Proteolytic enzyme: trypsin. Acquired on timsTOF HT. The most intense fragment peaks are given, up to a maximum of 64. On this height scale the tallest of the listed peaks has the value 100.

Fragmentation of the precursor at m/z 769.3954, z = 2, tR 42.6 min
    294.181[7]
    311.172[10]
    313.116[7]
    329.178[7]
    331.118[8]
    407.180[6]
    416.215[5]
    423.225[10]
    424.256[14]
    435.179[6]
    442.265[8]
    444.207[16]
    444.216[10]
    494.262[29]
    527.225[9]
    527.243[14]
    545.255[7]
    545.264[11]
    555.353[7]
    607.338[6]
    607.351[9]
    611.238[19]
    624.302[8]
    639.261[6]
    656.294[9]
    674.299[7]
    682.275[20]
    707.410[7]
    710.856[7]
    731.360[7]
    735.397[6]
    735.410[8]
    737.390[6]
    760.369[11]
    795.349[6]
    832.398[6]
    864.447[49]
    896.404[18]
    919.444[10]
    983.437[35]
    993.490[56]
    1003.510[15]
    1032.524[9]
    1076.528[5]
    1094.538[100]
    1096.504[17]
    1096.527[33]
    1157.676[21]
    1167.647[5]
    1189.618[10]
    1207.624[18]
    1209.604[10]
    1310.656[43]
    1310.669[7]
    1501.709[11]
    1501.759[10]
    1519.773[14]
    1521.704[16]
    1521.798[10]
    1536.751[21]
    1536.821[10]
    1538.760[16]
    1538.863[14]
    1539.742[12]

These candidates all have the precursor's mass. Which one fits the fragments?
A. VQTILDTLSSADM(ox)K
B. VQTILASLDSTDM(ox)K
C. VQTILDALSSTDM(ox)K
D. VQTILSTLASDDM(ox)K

Candidate D. Ion matches (b and y): 7 for A, 7 for B, 7 for C and 11 for D.

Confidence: almost certain
Annotation:
311.172	b3-H2O
329.178	b3
424.256	b4-H2O
442.265	b4
555.353	b5
611.238	y5
682.275	y6
710.856	y13-H2O++
731.360	y7-CH4SO
737.390	prec-CH4SO++
795.349	y7
896.404	y8
919.444	y9-CH4SO
983.437	y9
1032.524	y10-CH4SO
1096.527	y10
1209.604	y11
1310.656	y12